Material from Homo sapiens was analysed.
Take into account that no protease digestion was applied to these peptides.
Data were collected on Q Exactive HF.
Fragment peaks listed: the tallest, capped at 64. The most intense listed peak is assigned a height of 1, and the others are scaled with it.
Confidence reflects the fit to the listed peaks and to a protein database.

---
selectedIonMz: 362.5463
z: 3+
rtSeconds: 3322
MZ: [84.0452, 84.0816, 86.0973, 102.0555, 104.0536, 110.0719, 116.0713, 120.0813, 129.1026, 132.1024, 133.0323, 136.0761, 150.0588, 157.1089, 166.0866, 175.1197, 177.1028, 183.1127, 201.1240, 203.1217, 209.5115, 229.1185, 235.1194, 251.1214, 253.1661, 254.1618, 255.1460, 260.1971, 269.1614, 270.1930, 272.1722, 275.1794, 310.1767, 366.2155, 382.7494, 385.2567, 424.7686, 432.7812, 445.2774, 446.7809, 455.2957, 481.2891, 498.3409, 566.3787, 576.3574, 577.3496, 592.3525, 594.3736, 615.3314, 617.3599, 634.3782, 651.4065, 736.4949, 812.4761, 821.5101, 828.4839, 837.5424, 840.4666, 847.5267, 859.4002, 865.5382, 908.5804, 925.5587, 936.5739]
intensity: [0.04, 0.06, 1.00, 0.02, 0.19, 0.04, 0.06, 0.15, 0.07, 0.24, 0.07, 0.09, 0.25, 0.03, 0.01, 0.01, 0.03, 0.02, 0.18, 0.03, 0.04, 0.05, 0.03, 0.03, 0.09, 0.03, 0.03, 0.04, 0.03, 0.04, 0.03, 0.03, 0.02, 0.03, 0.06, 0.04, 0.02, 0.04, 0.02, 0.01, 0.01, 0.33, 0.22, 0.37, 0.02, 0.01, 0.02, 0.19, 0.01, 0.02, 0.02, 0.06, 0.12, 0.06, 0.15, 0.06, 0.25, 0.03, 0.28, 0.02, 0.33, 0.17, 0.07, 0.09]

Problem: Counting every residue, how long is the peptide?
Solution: The peptide has 10 residues.

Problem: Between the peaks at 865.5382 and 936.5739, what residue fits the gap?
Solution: Subtraction gives 71.0357, which matches the residue mass of alanine (A) (71.0371).

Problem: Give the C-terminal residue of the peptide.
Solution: M, methionine.

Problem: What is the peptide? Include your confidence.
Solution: RPRIAGITAM - confident, 99%

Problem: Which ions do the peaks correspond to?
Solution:
86.0973 → imm(L/I)
104.0536 → imm(M)
150.0588 → y1
254.1618 → b2
270.1930 → internal RI
382.7494 → b7^2
634.3782 → b6-17
651.4065 → b6
837.5424 → a8
847.5267 → b8-18
865.5382 → b8
908.5804 → a9
936.5739 → b9

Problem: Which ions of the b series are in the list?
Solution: b2, b6, b7, b8 and b9.

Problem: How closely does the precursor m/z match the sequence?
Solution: m/z (calc) = 362.5465; error = -0.4 ppm.

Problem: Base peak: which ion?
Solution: m/z 86.0973 corresponds to imm(L/I), i.e. the immonium ion of leucine or isoleucine.

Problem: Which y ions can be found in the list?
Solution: y1.